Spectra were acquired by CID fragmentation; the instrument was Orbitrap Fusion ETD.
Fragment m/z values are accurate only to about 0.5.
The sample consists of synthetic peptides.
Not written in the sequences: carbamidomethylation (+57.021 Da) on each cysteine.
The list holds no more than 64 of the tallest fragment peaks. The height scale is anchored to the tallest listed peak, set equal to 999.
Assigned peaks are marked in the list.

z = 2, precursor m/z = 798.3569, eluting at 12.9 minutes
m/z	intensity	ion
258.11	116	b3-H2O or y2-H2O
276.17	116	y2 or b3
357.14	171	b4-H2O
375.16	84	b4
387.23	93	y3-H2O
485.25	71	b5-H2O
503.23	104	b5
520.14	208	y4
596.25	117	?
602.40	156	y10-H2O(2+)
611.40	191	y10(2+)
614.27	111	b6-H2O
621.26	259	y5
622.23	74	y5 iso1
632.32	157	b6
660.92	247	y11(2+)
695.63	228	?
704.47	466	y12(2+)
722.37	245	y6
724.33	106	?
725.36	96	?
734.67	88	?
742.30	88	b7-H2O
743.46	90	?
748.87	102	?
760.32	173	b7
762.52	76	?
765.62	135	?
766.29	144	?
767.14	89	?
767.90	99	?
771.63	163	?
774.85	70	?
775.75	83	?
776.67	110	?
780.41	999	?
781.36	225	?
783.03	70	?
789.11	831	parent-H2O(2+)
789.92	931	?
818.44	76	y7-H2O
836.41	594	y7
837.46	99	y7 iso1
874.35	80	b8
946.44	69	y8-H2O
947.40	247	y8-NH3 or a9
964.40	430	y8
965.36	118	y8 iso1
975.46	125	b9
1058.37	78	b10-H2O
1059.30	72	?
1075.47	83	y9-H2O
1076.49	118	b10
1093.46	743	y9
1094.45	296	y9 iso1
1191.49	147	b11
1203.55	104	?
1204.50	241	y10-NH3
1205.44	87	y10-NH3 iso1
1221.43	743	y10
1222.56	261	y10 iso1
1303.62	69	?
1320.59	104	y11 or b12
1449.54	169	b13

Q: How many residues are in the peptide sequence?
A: 14 residues.

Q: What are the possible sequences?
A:
- STSVQEQNTTDEEK (confidence 0.99)

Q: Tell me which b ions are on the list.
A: b4, b5, b6, b7, b8, b9, b10, b11 and b13.

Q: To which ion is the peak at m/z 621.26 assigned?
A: m/z 621.26 is due to y5, that is, the last 5 residues (TDEEK), charge 1+.